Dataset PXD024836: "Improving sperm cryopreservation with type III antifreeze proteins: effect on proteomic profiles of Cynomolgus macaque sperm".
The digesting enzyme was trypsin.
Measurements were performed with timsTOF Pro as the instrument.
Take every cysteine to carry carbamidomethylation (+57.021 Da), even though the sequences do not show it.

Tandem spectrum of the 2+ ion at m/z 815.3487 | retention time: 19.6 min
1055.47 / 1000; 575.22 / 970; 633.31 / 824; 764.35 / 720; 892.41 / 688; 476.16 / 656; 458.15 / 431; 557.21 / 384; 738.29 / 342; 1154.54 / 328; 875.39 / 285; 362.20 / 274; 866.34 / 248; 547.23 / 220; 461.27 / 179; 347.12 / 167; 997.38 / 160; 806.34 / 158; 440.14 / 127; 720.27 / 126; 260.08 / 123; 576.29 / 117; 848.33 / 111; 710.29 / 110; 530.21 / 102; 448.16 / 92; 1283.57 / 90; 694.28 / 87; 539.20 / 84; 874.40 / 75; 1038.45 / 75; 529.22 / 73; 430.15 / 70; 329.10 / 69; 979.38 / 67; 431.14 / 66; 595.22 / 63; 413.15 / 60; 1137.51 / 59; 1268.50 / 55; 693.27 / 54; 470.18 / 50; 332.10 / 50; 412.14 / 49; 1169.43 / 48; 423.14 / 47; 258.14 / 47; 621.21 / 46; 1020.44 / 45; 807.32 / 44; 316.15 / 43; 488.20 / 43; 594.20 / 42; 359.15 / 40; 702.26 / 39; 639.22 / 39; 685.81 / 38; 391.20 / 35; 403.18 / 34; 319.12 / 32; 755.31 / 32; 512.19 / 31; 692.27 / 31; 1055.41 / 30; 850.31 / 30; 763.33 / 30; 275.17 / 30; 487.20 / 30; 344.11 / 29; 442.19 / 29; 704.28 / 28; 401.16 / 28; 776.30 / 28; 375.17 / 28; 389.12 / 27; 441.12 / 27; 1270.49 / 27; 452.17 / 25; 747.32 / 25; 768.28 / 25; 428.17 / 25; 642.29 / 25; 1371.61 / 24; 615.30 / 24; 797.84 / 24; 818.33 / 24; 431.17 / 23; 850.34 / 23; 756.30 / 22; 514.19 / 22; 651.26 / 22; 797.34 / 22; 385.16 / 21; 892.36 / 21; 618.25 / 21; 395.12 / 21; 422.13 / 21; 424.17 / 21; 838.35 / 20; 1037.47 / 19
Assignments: 275.17 y2; 362.20 y3; 461.27 y4; 576.29 y5; 633.31 y6; 764.35 y7; 892.41 y8; 1055.47 y9; 1154.54 y10; 1283.57 y11; 642.29 y11 2+; 685.81 y12 2+; 260.08 b3; 347.12 b4; 476.16 b5; 575.22 b6; 738.29 b7; 866.34 b8; 997.38 b9; 1169.43 b11; 1268.50 b12; 258.14 y2-NH3; 615.30 y6-H2O; 747.32 y7-NH3; 874.40 y8-H2O; 875.39 y8-NH3; 1037.47 y9-H2O; 1038.45 y9-NH3; 1137.51 y10-NH3; 329.10 b4-H2O; 458.15 b5-H2O; 557.21 b6-H2O; 720.27 b7-H2O; 848.33 b8-H2O; 979.38 b9-H2O; 319.12 a4; 448.16 a5; 547.23 a6; 710.29 a7; 838.35 a8; 806.34 p-H2O 2+; 316.15 internal-SEV; 332.10 internal-DSE; 359.15 internal-GDVS; 389.12 internal-GDSE; 391.20 internal-VYQ; 431.17 internal-DSEV
Putative peptide: SGDSEVYQMGDVSQK
Confidence: 0.99
Chemical formula: C66H104N18O28S
Theoretical neutral mass: 1628.6988 Da
Precursor mass error: -9.8 ppm
Explained intensity: 82%